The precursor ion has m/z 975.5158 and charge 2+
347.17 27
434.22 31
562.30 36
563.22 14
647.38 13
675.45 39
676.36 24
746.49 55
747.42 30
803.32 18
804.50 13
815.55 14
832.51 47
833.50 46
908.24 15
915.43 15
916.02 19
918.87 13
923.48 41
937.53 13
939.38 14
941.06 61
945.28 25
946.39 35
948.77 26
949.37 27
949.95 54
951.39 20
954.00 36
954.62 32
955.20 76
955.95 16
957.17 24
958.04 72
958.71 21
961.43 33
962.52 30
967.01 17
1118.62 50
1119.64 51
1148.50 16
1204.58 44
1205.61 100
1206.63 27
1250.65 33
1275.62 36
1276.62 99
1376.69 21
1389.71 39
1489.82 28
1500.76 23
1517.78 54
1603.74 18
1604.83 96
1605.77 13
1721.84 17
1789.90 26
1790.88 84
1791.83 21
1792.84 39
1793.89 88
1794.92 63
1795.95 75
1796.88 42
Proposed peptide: (tmtpro)-EQLAGWESGLIDTAR (0.99)
Chemical formula: C79[13C]7H137N21[15N]2O28 | Theoretical neutral mass: 1949.0179 Da | Precursor error: -0.4 ppm | Backbone bonds with an ion: 8 of 14 | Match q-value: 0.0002 | Protein's organism: Streptomyces formicae
Ions assigned:
mz,ion
347.17,y3
832.51,y8
961.43,y9
1204.58,y11
1275.62,y12
434.22,b1
562.30,b2
675.45,b3
746.49,b4
1118.62,b7
1205.61,b8
1603.74,b12
815.55,y8-NH3
647.38,a3
563.22,b2 isotope
747.42,b4 isotope
1206.63,b8 isotope

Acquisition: Species: Streptomyces formicae. Recorded for this sample: material: whole-cell biomass; medium: SFM agar; time: 5 days growth. The digest was prepared with trypsin. Instrument and fragmentation method: Orbitrap Eclipse, CID. Fragments were measured at unit resolution, so match them within 0.5 m/z.